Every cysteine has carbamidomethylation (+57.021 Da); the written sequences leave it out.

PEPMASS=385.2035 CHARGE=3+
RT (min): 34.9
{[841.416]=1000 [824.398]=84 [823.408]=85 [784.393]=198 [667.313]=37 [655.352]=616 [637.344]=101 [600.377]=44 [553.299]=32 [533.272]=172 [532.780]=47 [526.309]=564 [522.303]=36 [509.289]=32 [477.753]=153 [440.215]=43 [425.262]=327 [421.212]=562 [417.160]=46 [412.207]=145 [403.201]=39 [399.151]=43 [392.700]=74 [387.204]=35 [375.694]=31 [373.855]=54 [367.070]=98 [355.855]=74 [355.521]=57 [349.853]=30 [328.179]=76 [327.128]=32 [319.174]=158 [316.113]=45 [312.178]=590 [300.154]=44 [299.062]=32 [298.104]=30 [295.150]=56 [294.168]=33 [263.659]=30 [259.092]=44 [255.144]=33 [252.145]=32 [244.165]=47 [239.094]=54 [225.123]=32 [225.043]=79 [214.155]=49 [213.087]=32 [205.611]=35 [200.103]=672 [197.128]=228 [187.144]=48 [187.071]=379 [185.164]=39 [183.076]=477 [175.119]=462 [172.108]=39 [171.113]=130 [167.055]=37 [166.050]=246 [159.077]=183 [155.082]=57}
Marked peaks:
159.077  internal GE-CO
171.113  internal IG
172.108  a2
175.119  y1
183.076  b2-NH3
187.071  internal GE
200.103  b2
255.144  y4-NH3^2+
259.092  internal EE
263.659  y4^2+
294.168  y2-H2O
295.150  y2-NH3
298.104  internal GEE-H2O
300.154  internal IGE
312.178  y2
316.113  internal GEE
319.174  y5-H2O^2+
328.179  y5^2+
392.700  y6^2+
412.207  y7-H2O^2+
417.160  internal GEET
421.212  y7^2+
425.262  y3
477.753  y8^2+
526.309  y4
532.780  y9-H2O^2+
533.272  y9-NH3^2+
637.344  y5-H2O
655.352  y5
784.393  y6
823.408  y7-H2O
841.416  y7
Putative peptide: AQIGEETIHR (high)
PTMs: none
Calculated monoisotopic mass: 1152.5887 Da
Error: -0.1 ppm
Share of listed intensity explained: 80%
Backbone bonds with an ion: 8 of 9
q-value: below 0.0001
Protein: Spermatogenesis-associated protein 20-like TRX domain-containing protein (aq_2146, O67902)
Location: 176-185
Protein's organism: Aquifex aeolicus
Neutral mass: 1152.589 Da

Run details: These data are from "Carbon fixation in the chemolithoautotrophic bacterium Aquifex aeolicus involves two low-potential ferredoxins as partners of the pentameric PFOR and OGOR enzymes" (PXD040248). Taxonomy: Aquifex aeolicus. Cells lysed, total soluble and membrane proteins solubilised in 5% SDS, trypsin digested on S-Trap micro columns; nano-LC C18 (EASY-spray) on Q Exactive Plus, top-10 data-dependent acquisition, Proteome Discoverer/Sequest search. Sample details: strain: VF5; material: cells; medium: SME mineral medium with H2/CO2 and thiosulfate; time: late exponential phase; extract: soluble fraction. The protease here was trypsin. The fragmentation method was HCD.